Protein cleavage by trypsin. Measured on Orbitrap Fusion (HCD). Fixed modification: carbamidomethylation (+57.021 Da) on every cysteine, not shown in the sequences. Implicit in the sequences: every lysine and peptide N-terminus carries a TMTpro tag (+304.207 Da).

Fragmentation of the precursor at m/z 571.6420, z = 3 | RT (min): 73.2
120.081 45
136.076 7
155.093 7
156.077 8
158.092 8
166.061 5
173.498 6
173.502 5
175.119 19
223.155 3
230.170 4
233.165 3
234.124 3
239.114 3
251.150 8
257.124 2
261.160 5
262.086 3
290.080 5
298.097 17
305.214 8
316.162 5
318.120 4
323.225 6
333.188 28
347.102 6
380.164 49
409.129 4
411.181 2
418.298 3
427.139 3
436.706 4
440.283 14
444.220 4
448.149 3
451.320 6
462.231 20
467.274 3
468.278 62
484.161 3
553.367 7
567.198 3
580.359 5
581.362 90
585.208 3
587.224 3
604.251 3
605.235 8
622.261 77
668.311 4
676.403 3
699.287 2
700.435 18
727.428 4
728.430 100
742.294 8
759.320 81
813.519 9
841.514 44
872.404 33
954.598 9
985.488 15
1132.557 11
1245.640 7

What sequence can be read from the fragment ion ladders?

The uncharged mass of the precursor at m/z 571.6420 (3+) is 1711.904 Da.

In the y series, reading runs from the C-terminus and begins at water plus a proton (19.018):
y1 175.119: +156.101 = R
y3 333.188: +158.069 = a gap (could be A + S, or G + T, in either order)
y4 462.231: +129.043 = E
y5 622.261: +160.030 = C(+57.02)
y6 759.320: +137.059 = H
y7 872.404: +113.084 = L/I
y8 985.488: +113.084 = L/I
y9 1132.557: +147.069 = F
y10 1245.640: +113.083 = L/I
MH+ exceeds the last y ion by 467.27, corresponding to Y with the terminal +304.21

Take a proton (1.007) as the start and read the b series from the N-terminus:
b1 468.278: +467.271 = Y with the terminal +304.21
b2 581.362: +113.084 = L/I
b3 728.430: +147.068 = F
b4 841.514: +113.084 = L/I
b5 954.598: +113.084 = L/I

These singly charged ions give only part of the sequence: YLFLLHCE[158.069]R. Leu and Ile weigh the same, so both are written L.

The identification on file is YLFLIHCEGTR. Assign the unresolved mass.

Gap 158.069 -> GT (158.069)
Peptide mass: 1711.904 Da (calculated).

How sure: 99%
Peak labels: 120.081 imm. F, 136.076 imm. Y, 158.092 y1-NH3, 175.119 y1, 223.155 int IH-CO, 233.165 int LF-CO, 251.150 int IH, 261.160 int LF, 262.086 int CE-CO, 290.080 int CE, 298.097 int HC, 305.214 cleaved tag, 316.162 y3-NH3, 333.188 y3, 347.102 int CEG, 380.164 y6^2+, 409.129 int HCE-H2O, 411.181 int IHC, 427.139 int HCE, 436.706 y7^2+, 440.283 a1, 444.220 y4-H2O, 448.149 int CEGT, 462.231 y4, 468.278 b1, 484.161 int HCEG, 553.367 a2, 581.362 b2, 604.251 y5-H2O, 605.235 y5-NH3, 622.261 y5, 700.435 a3, 728.430 b3, 742.294 y6-NH3, 759.320 y6, 813.519 a4, 841.514 b4, 872.404 y7, 954.598 b5, 985.488 y8, 1132.557 y9, 1245.640 y10